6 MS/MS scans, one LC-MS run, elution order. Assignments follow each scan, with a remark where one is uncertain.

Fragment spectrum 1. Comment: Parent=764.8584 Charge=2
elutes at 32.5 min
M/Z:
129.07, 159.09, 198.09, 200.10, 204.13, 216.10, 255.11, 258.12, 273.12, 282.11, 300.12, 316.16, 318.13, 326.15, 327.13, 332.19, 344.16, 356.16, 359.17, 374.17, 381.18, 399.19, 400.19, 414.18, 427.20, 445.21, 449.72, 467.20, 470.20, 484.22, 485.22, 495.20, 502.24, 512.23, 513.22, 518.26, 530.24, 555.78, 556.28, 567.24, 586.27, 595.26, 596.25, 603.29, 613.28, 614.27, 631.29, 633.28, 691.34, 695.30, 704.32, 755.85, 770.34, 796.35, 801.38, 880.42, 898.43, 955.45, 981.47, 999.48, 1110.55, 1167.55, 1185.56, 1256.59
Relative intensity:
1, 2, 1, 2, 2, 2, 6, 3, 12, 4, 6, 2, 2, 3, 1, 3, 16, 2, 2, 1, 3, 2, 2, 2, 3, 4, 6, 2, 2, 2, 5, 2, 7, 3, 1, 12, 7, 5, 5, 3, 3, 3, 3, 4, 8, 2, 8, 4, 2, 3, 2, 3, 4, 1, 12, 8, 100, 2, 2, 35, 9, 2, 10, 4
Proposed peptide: GSQAWTPPADGEGAGK
Estimated probability: 99%
Assigned peaks:
m/z 129.07: int. GA
m/z 159.09: imm(W)
m/z 198.09: int. SQ-H2O
m/z 200.10: int. QA
m/z 204.13: y2+
m/z 216.10: int. SQ
m/z 255.11: b3-H2O+
m/z 258.12: int. AW
m/z 273.12: b3+
m/z 316.16: a4+
m/z 326.15: b4-H2O+
m/z 327.13: b4-NH3+
m/z 332.19: y4+
m/z 344.16: b4+
m/z 359.17: int. AWT
m/z 381.18: int. PPAD
m/z 449.72: y10++
m/z 502.24: a5+
m/z 512.23: b5-H2O+
m/z 518.26: y6+
m/z 530.24: b5+
m/z 567.24: int. PPADGE
m/z 603.29: a6+
m/z 613.28: b6-H2O+
m/z 631.29: b6+
m/z 633.28: y7+
m/z 704.32: y8+
m/z 755.85: prec-H2O++
m/z 801.38: y9+
m/z 880.42: y10-H2O+
m/z 898.43: y10+
m/z 981.47: y11-H2O+
m/z 999.48: y11+
m/z 1167.55: y12-H2O+
m/z 1185.56: y12+
m/z 1256.59: y13+

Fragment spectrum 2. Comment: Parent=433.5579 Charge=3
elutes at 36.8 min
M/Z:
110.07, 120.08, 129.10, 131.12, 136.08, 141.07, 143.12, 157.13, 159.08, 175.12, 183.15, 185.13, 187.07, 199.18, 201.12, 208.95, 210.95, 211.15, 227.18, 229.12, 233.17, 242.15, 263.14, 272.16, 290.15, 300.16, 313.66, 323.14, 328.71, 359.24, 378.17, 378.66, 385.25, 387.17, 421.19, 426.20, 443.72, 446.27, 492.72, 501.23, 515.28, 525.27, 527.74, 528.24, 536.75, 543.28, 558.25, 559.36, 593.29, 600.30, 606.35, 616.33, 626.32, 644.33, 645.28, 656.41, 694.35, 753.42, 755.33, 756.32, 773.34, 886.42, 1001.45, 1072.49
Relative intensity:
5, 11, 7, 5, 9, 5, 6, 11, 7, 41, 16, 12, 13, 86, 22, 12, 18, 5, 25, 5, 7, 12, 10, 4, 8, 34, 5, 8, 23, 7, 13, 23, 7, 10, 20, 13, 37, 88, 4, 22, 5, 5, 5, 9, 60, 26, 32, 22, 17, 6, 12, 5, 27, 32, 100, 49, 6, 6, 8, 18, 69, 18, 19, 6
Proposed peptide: ILADIQSHMDR
Estimated probability: 99%
Assigned peaks:
m/z 110.07: imm(H)
m/z 157.13: int. LA-CO
m/z 159.08: int. AD-CO
m/z 175.12: y1+
m/z 185.13: int. LA
m/z 187.07: int. AD
m/z 199.18: a2+
m/z 201.12: int. DI-CO
m/z 227.18: b2+
m/z 229.12: int. DI
m/z 242.15: int. IQ
m/z 290.15: y2+
m/z 300.16: int. LAD
m/z 323.14: y5++
m/z 378.17: y6-H2O++
m/z 378.66: y6-NH3++
m/z 387.17: y6++
m/z 421.19: y3+
m/z 443.72: y7++
m/z 492.72: y8-NH3++
m/z 501.23: y8++
m/z 527.74: y9-H2O++
m/z 528.24: y9-NH3++
m/z 536.75: y9++
m/z 558.25: y4+
m/z 593.29: y10++
m/z 645.28: y5+
m/z 755.33: y6-H2O+
m/z 756.32: y6-NH3+
m/z 773.34: y6+
m/z 886.42: y7+
m/z 1001.45: y8+
m/z 1072.49: y9+

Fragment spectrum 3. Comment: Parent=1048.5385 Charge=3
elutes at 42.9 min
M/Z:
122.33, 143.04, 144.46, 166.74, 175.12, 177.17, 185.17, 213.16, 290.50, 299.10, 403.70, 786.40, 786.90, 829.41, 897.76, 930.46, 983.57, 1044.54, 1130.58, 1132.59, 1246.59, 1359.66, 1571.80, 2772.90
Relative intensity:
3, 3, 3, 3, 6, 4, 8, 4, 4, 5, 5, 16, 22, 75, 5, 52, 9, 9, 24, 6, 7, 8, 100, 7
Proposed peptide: (+43.01)-EQTLKQAASTDSLRVLNDSLTPEIEADR
Estimated probability: 60%
Alternatives: other - 40%
Assigned peaks:
m/z 175.12: y1+
m/z 185.17: int. VL-CO
m/z 213.16: int. VL
m/z 786.40: y14++
m/z 786.90: b14++
m/z 829.41: y7+
m/z 930.46: y8+
m/z 1130.58: y10+
m/z 1359.66: y12+
m/z 1571.80: y14+

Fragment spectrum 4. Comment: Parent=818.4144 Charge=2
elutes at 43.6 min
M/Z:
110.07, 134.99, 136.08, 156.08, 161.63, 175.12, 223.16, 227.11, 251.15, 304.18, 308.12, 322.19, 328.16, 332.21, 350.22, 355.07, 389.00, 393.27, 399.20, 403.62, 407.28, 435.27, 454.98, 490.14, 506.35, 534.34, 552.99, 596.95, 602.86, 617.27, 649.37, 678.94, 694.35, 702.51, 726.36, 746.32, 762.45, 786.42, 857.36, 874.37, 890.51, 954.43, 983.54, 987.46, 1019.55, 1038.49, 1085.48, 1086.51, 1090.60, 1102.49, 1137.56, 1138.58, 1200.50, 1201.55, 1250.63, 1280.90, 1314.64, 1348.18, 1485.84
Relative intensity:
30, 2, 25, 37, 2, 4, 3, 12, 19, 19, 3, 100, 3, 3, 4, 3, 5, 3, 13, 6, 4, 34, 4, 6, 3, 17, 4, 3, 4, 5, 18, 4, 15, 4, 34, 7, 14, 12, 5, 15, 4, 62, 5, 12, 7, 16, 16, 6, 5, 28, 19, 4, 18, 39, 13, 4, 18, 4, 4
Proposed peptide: ALHLVDIQEAM(+15.99)ATAH
Estimated probability: 99%
Assigned peaks:
m/z 110.07: imm(H)
m/z 156.08: y1+
m/z 223.16: int. LH-CO
m/z 227.11: y2+
m/z 251.15: int. LH
m/z 304.18: b3-H2O+
m/z 322.19: b3+
m/z 328.16: y3+
m/z 350.22: int. HLV
m/z 399.20: y4+
m/z 407.28: a4+
m/z 435.27: b4+
m/z 506.35: a5+
m/z 534.34: b5+
m/z 617.27: y6+
m/z 649.37: b6+
m/z 694.35: y13-CH4SO++
m/z 726.36: y13++
m/z 746.32: y7+
m/z 762.45: b7+
m/z 786.42: prec-CH4SO++
m/z 857.36: y8-NH3+
m/z 874.37: y8+
m/z 890.51: b8+
m/z 987.46: y9+
m/z 1019.55: b9+
m/z 1038.49: y10-CH4SO+
m/z 1090.60: b10+
m/z 1102.49: y10+
m/z 1137.56: y11-CH4SO+
m/z 1201.55: y11+
m/z 1314.64: y12+

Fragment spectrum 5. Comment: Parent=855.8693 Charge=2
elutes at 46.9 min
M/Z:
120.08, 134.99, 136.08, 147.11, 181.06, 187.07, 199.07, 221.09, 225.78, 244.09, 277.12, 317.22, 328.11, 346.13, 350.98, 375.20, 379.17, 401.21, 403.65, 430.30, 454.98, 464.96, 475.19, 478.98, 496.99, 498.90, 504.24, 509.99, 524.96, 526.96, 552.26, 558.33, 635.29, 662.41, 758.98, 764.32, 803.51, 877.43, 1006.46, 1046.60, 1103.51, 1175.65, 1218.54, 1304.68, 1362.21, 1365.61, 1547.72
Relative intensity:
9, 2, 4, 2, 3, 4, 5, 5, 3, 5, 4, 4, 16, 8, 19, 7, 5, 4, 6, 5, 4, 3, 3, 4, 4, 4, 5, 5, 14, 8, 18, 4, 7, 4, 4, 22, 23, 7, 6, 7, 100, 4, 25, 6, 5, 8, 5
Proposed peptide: ESEFDPEIEMEAER
Estimated probability: 99%
Assigned peaks:
m/z 120.08: imm(F)
m/z 199.07: b2-H2O+
m/z 277.12: int. EF
m/z 328.11: b3-H2O+
m/z 346.13: b3+
m/z 375.20: y3+
m/z 475.19: b4-H2O+
m/z 504.24: y4+
m/z 552.26: y9++
m/z 635.29: y5+
m/z 764.32: y6+
m/z 1006.46: y8+
m/z 1103.51: y9+
m/z 1218.54: y10+
m/z 1365.61: y11+

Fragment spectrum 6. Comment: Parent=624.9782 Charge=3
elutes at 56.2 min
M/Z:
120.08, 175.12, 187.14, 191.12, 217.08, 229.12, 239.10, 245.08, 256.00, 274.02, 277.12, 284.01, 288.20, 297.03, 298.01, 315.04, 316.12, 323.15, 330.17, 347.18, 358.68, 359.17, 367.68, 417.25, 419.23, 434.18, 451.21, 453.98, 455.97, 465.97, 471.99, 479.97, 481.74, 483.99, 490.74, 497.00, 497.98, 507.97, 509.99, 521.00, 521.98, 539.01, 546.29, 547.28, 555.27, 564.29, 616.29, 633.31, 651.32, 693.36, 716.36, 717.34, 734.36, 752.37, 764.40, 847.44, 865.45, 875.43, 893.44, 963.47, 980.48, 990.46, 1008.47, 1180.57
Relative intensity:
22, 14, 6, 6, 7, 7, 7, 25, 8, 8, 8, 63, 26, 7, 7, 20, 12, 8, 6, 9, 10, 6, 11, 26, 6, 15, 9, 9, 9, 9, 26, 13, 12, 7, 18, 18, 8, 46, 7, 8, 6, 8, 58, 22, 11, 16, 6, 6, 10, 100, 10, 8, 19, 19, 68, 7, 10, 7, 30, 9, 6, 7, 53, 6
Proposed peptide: QGHQLSTLDEAFEELR
Estimated probability: 99%
Assigned peaks:
m/z 120.08: imm(F)
m/z 175.12: y1+
m/z 217.08: int. DE-CO
m/z 229.12: int. LD
m/z 245.08: int. DE
m/z 277.12: int. FE
m/z 288.20: y2+
m/z 316.12: int. DEA
m/z 323.15: b3+
m/z 330.17: int. TLD
m/z 347.18: y5++
m/z 367.68: b7-H2O++
m/z 417.25: y3+
m/z 434.18: b4-NH3+
m/z 451.21: b4+
m/z 481.74: b9-H2O++
m/z 490.74: b9++
m/z 546.29: y4+
m/z 555.27: b10++
m/z 564.29: b5+
m/z 633.31: b6-H2O+
m/z 651.32: b6+
m/z 693.36: y5+
m/z 734.36: b7-H2O+
m/z 752.37: b7+
m/z 764.40: y6+
m/z 847.44: b8-H2O+
m/z 865.45: b8+
m/z 875.43: y7-H2O+
m/z 893.44: y7+
m/z 980.48: b9+
m/z 990.46: y8-H2O+
m/z 1008.47: y8+
m/z 1180.57: b11+

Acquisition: The sample comes from Homo sapiens. Method used for fragmentation: HCD.